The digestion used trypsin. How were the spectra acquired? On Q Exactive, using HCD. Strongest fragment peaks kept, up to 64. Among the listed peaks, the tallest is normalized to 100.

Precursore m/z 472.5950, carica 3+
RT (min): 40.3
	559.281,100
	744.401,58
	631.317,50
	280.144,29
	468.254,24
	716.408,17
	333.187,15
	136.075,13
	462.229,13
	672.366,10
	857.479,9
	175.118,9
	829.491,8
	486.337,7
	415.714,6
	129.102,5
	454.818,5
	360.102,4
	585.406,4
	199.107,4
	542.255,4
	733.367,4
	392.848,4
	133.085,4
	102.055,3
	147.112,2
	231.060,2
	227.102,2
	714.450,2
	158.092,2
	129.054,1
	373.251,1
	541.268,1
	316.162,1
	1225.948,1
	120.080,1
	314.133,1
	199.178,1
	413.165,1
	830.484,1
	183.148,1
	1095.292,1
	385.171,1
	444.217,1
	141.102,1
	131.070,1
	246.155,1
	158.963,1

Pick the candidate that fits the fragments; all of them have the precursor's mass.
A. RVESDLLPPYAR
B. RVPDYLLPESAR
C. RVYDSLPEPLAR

Chosen: B (RVPDYLLPESAR). Counting the matched b and y ions gives 4 for A, 12 for B and 2 for C.

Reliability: 99%
Peak identities: 175.118 y1 | 246.155 y2 | 333.187 y3 | 462.229 y4 | 559.281 y5 | 280.144 y5(2+) | 672.366 y6 | 468.254 b4 | 631.317 b5 | 316.162 b5(2+) | 744.401 b6 | 857.479 b7 | 158.092 y1-NH3 | 444.217 y4-H2O | 541.268 y5-H2O | 542.255 y5-NH3 | 120.080 b2-NH3(2+) | 716.408 a6 | 829.491 a7 | 199.107 internal-PE-CO | 227.102 internal-PE | 314.133 internal-PES | 385.171 internal-PESA | 102.055 imm. E | 136.075 imm. Y